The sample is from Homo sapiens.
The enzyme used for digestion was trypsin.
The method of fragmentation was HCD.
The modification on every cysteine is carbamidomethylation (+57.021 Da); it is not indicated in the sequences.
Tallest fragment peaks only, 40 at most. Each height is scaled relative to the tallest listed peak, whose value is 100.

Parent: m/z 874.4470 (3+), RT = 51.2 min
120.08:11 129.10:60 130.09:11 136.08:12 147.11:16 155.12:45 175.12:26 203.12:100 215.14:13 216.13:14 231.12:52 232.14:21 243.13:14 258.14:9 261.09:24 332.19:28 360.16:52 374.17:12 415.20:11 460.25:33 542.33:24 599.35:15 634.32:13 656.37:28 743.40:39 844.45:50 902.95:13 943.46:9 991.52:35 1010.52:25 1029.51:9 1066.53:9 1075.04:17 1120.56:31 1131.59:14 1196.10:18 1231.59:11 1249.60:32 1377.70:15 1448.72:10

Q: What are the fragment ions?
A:
a2	203.12
y1-18	129.10
b3	360.16
b2	231.12
y9	844.45
y8	743.40
y10	991.52
y12	1249.60
y11	1120.56
y3	332.19
y7	656.37
y19^2	1010.52
int ME	261.09
y5	542.33
y22^2	1196.10
y20^2	1075.04
y1	147.11
y6	599.35
y13	1377.70
int EL	243.13
y21^2	1131.59
int SK	216.13
y17^2	902.95
int EL-28	215.14
int MEL	374.17
y1-17	130.09
immonium F	120.08
y12-18	1231.59
y20-17^2	1066.53
y2-17	258.14

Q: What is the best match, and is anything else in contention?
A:
1. VMELESKLNEAKEEFTSGGPLGQK, 99%